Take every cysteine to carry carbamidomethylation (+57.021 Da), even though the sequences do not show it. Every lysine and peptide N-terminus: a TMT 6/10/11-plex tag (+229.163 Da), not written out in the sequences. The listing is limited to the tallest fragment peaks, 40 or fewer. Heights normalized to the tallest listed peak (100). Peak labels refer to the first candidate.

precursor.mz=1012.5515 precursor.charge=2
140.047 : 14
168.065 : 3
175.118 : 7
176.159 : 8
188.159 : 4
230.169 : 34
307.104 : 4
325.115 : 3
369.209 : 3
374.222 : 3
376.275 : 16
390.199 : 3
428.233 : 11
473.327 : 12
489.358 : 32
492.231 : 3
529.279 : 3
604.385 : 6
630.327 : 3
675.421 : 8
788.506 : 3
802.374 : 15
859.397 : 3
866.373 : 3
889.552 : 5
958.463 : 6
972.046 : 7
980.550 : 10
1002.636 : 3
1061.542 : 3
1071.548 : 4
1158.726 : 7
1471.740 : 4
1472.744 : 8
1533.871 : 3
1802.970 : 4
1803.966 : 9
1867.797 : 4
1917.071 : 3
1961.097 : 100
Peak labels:
376.275	y1 +K
489.358	y2 +L
604.385	y3 +D
675.421	y4 +A
788.506	y5 +I
889.552	y6 +T
1002.636	y7 +I
1158.726	y9 +GV
492.231	b2 +M(+15.99)D
866.373	b6
428.233	b2-CH4SO
529.279	b3-CH4SO
630.327	b4-CH4SO
802.374	b6-CH4SO
859.397	b7-CH4SO
958.463	b8-CH4SO
1071.548	b9-CH4SO
1471.740	b13-CH4SO
980.550	parent-CH4SO^2
230.169	cleaved tag
Candidate: M(+15.99)DTTGDGVITIADLK
Posterior probability: 99%
Other contenders: none close
PTMs: oxidation on M1
Calculated monoisotopic mass: 2023.0913 Da
Mass error: -1.4 ppm
Measured neutral mass: 2023.088 Da
Stretches of unproven order: M1-D2, T3-D6, G7-V8

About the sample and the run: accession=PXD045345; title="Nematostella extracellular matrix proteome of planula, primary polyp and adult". The biological source of the sample is Nematostella vectensis. The sample: material: decellularized mesoglea (extracellular matrix). Cleaved with trypsin. Acquired on Q Exactive.